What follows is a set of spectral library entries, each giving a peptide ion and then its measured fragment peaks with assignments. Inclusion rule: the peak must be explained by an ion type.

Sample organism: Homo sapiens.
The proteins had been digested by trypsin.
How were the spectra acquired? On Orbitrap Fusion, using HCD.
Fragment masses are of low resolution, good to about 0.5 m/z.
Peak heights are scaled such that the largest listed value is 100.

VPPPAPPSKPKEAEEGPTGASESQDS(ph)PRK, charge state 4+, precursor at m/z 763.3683
129.2, 2% y1-H2O
169.1, 18% a2
197.2, 21% b2
294.2, 3% b3
567.3, 2% y4
739.0, 65% precursor-H3PO4 4+
831.4, 8% y24-H3PO4 3+ or y23 3+
863.9, 12% y24 3+
887.4, 13% y25 3+ or y26-H3PO4 3+
897.4, 3% y7
919.6, 63% y27-H3PO4 3+ or y26 3+
952.4, 100% y27 3+
1026.5, 2% y8
1113.4, 2% y9
Confidence: probable

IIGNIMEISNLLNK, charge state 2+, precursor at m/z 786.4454
199.3, 82% a2
227.3, 36% b2
261.3, 24% y2
398.2, 43% b4
511.3, 20% b5
688.6, 30% y6
777.7, 26% precursor-H2O 2+
801.4, 19% y7
867.7, 22% b8-NH3
930.5, 39% y8
1061.6, 100% y9
1062.6, 21% y9 M+1
1174.8, 25% y10
1328.7, 19% y12-NH3
1345.7, 86% y12
1346.7, 36% y12 M+1
Confidence: confident